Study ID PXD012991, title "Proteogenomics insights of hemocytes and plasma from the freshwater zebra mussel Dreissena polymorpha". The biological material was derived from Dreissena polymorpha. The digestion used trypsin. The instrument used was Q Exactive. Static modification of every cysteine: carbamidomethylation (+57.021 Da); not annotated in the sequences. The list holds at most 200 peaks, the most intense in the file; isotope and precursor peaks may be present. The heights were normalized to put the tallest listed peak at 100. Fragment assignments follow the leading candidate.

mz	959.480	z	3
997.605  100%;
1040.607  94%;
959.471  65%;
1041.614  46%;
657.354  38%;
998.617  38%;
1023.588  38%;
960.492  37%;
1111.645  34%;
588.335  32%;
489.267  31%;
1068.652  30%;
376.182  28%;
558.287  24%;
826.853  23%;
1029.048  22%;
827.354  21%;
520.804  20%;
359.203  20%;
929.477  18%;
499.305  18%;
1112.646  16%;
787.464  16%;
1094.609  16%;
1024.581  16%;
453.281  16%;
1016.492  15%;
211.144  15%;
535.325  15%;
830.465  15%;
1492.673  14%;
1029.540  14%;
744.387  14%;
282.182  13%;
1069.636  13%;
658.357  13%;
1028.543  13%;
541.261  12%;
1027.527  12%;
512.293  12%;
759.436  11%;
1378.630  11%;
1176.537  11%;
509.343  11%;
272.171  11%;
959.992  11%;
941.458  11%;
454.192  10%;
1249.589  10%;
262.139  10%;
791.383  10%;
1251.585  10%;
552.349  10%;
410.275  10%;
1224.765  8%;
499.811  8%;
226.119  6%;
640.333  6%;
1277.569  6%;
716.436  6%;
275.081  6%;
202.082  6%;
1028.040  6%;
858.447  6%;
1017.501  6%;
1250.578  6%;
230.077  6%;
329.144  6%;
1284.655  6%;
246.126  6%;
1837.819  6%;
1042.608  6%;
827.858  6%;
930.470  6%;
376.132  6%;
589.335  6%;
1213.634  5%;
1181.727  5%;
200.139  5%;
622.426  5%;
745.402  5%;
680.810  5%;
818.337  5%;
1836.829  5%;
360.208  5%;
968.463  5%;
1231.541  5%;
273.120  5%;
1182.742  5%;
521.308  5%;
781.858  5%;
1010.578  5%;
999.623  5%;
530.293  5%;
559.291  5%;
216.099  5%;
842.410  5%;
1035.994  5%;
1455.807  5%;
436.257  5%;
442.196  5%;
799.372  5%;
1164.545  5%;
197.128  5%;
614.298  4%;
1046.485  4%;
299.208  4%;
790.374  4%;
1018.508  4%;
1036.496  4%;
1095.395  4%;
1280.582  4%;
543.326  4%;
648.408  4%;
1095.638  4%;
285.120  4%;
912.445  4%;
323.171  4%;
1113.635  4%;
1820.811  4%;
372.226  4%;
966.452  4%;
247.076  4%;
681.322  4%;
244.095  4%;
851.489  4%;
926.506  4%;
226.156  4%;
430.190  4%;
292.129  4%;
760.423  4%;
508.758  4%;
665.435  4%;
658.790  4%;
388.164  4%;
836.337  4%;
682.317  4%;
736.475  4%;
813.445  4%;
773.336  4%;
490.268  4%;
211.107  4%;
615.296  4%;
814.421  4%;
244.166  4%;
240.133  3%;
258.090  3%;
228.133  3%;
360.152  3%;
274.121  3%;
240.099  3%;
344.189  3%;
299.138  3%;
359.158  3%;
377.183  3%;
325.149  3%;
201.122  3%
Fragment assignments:
y2 +DK 262.139
y3 +N 376.182
y4 +I 489.267
y5 +V 588.335
y6 +K(+43.01) 759.436
y7 +A 830.465
y9 +PL 1040.607
y9++ 520.804
y10 +A 1111.645
b5 558.287
b6 +V 657.354
b7 +S 744.387
b9 +NA 929.477
b10 +S 1016.492
b10++ 508.758
b11 +C 1176.537
b12 +T 1277.569
b13 +T 1378.630
b14 +N 1492.673
b15++ +C 826.853
b17 +LA 1836.829
y3-NH3 359.158
y7-NH3 813.445
y9-NH3 1023.588
y9-NH3++ 512.293
y10-NH3 1094.609
b4-NH3 442.196
b5-NH3 541.261
b6-NH3 640.333
b9-NH3 912.445
b13-H2O++ 680.810
b15-NH3++ 818.337
a5 530.293
a12 1249.589
internal IN-CO 200.139
internal SN 202.082
internal PL 211.144
internal TN 216.099
internal IN 228.133
internal DN 230.077
internal CL-CO 246.126
internal SNA 273.120
internal CL 274.121
internal NC 275.081
internal LAP 282.182
internal DNV 329.144
internal SNAS 360.152
internal NCL 388.164
internal TDNV 430.190
internal PLAK(+43.01) 453.281
internal PLAK(+43.01)V 552.349
internal PLAK(+43.01)VI 665.435
y3 M+1 377.183
y4 M+1 490.268
y9++ M+1 521.308
b5 M+1 559.291
y5 M+1 589.335
b6 M+1 658.357
b15++ M+1 827.354
b15++ M+2 827.858
b10 M+1 1017.501
b10 M+2 1018.508
y9 M+1 1041.614
y10 M+1 1112.646
b17 M+1 1837.819
Likeliest peptide: KTDNVVSNASCTTNCLAPLAK(+43.01)VINDK
Confidence: 90%
Alternative assignments: n/a
Explained intensity: 51%
Protein's organism: Dreissena polymorpha